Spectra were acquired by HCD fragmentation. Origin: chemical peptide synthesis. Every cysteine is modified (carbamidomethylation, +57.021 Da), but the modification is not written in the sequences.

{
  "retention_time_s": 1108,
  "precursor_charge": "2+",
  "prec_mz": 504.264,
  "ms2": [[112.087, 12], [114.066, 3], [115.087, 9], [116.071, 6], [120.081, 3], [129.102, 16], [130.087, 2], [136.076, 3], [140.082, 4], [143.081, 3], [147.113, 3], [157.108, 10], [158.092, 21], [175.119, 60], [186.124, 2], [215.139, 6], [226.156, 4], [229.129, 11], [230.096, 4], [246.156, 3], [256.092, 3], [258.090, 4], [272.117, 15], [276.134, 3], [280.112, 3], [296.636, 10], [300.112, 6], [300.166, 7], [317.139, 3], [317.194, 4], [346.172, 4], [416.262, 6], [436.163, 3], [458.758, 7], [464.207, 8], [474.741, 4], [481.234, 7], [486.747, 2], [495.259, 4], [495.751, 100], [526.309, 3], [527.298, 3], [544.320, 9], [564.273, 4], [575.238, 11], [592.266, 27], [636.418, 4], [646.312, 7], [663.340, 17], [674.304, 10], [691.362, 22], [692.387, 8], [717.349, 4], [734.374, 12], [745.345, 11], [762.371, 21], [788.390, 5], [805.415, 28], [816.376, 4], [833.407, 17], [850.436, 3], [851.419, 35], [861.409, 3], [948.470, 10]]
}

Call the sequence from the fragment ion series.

The neutral mass is 1006.513 Da for the 2+ precursor at m/z 504.264.

y ions, from the C-terminus, starting at water plus a proton (19.018):
y1 175.119: +156.101 = R
y2 246.156: +71.037 = A
y3 317.194: +71.038 = A
y4 416.262: +99.068 = V
y5 544.320: +128.058 = Q
y7 851.419: +307.099 = a gap consistent with C(+57.02) + F
What remains between the final y ion and the whole peptide (MH+)? 156.10 = R

b ions read from the N-terminal end; the starting point is a proton (1.007):
b2 317.139: +316.132 = a gap consistent with C(+57.02) + R
b3 464.207: +147.068 = F
b4 592.266: +128.059 = Q
b6 762.371: +170.105 = a gap consistent with A + V, or G + L/I
b7 833.407: +71.036 = A
From the end of the b ladder to the whole peptide (MH+, less water): 156.10 = R

Across the two ladders, b 317.139 to the complement of y 851.419: 160.03 = C(+57.02)

Matched to RCFQVAAR, 1006.513 Da calc.

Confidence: 99%
Peak identities: 112.087 is imm(R-NH3); 115.087 is int AA-CO; 120.081 is imm(F); 143.081 is int AA; 157.108 is y1-H2O; 158.092 is y1-NH3; 175.119 is y1; 229.129 is y2-NH3; 246.156 is y2; 276.134 is int FQ; 296.636 is b4²⁺; 300.112 is b2-NH3; 300.166 is y3-NH3; 317.139 is b2; 317.194 is y3; 346.172 is b5²⁺; 416.262 is y4; 436.163 is int CFQ; 464.207 is b3; 495.259 is p-H2O²⁺; 495.751 is p-NH3²⁺; 527.298 is y5-NH3; 544.320 is y5; 564.273 is a4; 575.238 is b4-NH3; 592.266 is b4; 674.304 is b5-NH3; 734.374 is a6; 745.345 is b6-NH3; 762.371 is b6; 805.415 is a7; 816.376 is b7-NH3; 833.407 is b7; 851.419 is y7